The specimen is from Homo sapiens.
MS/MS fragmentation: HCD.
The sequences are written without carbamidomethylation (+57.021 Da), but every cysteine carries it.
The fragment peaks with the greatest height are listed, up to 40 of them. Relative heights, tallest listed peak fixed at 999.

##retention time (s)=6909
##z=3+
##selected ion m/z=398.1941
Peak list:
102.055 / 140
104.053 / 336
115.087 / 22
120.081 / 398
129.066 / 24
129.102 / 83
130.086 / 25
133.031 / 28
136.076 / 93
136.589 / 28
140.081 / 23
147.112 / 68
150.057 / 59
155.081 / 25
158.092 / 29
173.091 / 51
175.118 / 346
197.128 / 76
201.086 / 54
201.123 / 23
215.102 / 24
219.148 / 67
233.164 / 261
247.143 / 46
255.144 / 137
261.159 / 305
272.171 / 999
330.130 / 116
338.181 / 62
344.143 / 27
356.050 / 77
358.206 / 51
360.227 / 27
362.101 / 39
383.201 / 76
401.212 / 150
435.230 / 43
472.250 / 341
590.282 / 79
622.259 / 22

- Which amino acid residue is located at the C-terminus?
  R (arginine).

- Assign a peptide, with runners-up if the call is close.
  {"LFVDDMAEPR": "99%"}

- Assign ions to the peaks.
  102.055 [immonium E], 104.053 [immonium M], 120.081 [immonium F], 136.589 [y2^2], 158.092 [y1-NH3], 173.091 [int AE-CO], 175.118 [y1], 201.086 [int AE], 215.102 [int VD], 219.148 [int FV-CO], 233.164 [a2], 247.143 [int FV], 255.144 [y2-NH3], 261.159 [b2], 272.171 [y2], 330.130 [int VDD], 360.227 [b3], 362.101 [int DDM], 383.201 [y3-H2O], 401.212 [y3], 472.250 [y4], 590.282 [b5]

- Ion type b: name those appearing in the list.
  b2, b3 and b5.

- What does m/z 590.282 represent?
  The ion at m/z 590.282 is b5, corresponding to the first 5 residues (LFVDD), charge 1+.

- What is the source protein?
  Cell cycle and apoptosis regulator protein 2 (CCAR2, Q8N163), residues 327 to 336.